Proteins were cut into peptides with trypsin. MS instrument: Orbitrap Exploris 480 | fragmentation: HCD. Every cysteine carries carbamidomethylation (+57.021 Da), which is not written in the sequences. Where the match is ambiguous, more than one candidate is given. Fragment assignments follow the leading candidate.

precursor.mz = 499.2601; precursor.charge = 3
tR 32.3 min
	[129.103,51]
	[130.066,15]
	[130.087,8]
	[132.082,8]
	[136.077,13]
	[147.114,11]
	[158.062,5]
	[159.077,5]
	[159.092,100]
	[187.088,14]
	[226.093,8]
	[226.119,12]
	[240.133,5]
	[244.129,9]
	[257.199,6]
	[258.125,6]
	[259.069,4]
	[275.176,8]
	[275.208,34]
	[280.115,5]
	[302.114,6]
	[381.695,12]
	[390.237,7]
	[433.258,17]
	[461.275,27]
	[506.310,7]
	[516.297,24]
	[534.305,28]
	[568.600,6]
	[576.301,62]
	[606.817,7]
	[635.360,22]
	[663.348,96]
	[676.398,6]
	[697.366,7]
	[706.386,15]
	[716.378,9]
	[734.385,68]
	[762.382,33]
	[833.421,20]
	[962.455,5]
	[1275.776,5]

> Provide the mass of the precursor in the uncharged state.
Take the m/z, subtract 1.00728, multiply what remains by 3, and you get 1494.758 Da.

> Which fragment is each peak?
129.103 is y1-H2O, 130.087 is y1-NH3, 136.077 is immonium Y, 147.114 is y1, 159.092 is immonium W, 244.129 is internal DK, 257.199 is y2-H2O, 258.125 is internal AW, 275.208 is y2, 302.114 is internal WD, 381.695 is y6²⁺, 390.237 is y3, 433.258 is b3, 461.275 is y4, 506.310 is a4, 516.297 is b4-H2O, 534.305 is b4, 576.301 is y5, 663.348 is b5, 706.386 is a6, 716.378 is b6-H2O, 734.385 is b6, 762.382 is y6, 833.421 is y7, 962.455 is y8

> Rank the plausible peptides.
RLYTEAWDADKK, 99%

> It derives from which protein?
Nebulin isoform X1 (NEB, A0ABM5F1Q5, Pogona vitticeps), residues 3689 to 3700.